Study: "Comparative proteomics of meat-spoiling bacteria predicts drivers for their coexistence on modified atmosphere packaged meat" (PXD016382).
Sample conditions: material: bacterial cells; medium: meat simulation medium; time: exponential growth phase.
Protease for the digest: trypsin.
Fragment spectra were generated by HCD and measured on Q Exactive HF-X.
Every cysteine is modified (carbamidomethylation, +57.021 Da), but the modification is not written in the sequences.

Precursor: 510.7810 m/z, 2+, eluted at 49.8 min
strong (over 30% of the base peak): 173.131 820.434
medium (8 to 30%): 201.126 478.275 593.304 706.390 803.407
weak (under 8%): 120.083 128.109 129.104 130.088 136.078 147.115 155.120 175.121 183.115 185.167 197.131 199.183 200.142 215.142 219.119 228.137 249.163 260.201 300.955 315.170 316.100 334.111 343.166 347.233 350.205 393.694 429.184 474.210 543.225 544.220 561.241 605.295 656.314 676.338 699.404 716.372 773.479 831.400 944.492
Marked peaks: y1-H2O = 129.10, y1-NH3 = 130.09, y1 = 147.12, a2 = 173.13, b2-H2O = 183.12, int. LN-CO = 200.14, b2 = 201.13, int. LN = 228.14, y2 = 260.20, b3 = 315.17, int. DMS-H2O = 316.10, int. DMS = 334.11, int. NID = 343.17, y3 = 347.23, int. NIDM = 474.21, y4 = 478.28, y5 = 593.30, b6-H2O = 656.31, y6 = 706.39, y7-NH3 = 803.41, y7 = 820.43
Candidates, best first:
  SLNIDMSLK - 99%
Modified residues: none
Molecular formula: C43H77N11O15S
Mass error: +15.0 ppm
Bonds covered: 7 of 8
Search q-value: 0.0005
Protein's organism: Carnobacterium maltaromaticum
Stretches of unproven order: S1-L2